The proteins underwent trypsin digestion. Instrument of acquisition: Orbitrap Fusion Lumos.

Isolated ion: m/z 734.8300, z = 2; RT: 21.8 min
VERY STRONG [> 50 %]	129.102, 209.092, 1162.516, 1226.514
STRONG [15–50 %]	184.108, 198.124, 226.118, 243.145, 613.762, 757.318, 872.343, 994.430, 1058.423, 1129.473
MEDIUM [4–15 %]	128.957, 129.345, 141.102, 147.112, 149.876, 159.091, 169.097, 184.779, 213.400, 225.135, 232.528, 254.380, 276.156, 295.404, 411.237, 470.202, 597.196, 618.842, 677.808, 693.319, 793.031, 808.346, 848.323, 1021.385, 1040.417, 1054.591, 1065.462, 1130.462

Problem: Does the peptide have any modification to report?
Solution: Yes. Reportable: oxidation on M8.

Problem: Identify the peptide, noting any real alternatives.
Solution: NKPAWDGM[+15.9949]NYEK (prob. 99%)

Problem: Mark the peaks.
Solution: 147.112 [y1], 276.156 [y2], 757.318 [y6], 872.343 [y7], 1058.423 [y8], 1226.514 [y10], 613.762 [y10++], 677.808 [y11++], 243.145 [b2], 411.237 [b4], 129.102 [y1-H2O], 693.319 [y6-CH4SO], 808.346 [y7-CH4SO], 994.430 [y8-CH4SO], 1040.417 [y8-H2O], 1065.462 [y9-CH4SO], 1162.516 [y10-CH4SO], 225.135 [b2-H2O], 226.118 [b2-NH3], 470.202 [internal-PAWD], 159.091 [imm. W]

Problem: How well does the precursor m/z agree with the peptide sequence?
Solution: The calculated m/z equals 734.8299; accordingly, the error equals +0.1 ppm.

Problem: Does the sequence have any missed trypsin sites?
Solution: No, none.

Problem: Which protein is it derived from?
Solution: Ig-like domain-containing protein (Fjoh_2273, A5FHL5), residues 825 to 836.